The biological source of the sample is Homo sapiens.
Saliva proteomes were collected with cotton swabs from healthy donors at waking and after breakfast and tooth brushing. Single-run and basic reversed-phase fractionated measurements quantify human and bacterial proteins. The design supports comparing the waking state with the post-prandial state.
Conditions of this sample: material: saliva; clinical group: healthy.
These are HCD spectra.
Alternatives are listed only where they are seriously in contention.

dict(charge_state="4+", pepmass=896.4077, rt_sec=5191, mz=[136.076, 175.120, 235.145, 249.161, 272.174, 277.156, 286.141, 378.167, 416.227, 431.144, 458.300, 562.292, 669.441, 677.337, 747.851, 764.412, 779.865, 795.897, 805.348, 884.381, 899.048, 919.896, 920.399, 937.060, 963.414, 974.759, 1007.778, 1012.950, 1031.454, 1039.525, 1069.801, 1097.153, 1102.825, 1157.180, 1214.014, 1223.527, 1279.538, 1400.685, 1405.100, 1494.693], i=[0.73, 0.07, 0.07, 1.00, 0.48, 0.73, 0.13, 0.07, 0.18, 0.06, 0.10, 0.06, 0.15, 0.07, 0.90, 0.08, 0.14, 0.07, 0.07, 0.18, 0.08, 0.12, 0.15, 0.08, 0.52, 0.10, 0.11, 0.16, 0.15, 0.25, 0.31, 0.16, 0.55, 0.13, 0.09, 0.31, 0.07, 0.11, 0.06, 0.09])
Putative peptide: IYVDAVINHMSGN(+0.98)AVSAGTSSTC(+57.02)GSYFNPGSRDF
Est. probability: 0.50
Next best: IYVDAVINHMSGNAVSAGTSSTC(+57.02)GSYFN(+0.98)PGSRDF, probability 0.20; IYVDAVIN(+0.98)HMSGNAVSAGTSSTC(+57.02)GSYFNPGSRDF, probability 0.15
The site of the modification is ambiguous.
Source protein: Alpha-amylase 2B (AMY2B, P19961)
Location: 108-141
Measured neutral mass: 3581.602 Da
What each peak is for the leading candidate:
136.076 Y immonium
249.161 a2
277.156 b2
286.141 int. VDA
378.167 int. YVD
562.292 b5
899.048 y26^3
920.399 y17^2
937.060 y27^3
974.759 y28^3
1007.778 y29^3
1031.454 y30^3
1069.801 y31^3
1102.825 y32^3
1157.180 y33^3
1214.014 y24^2
1279.538 y25^2
1405.100 y27^2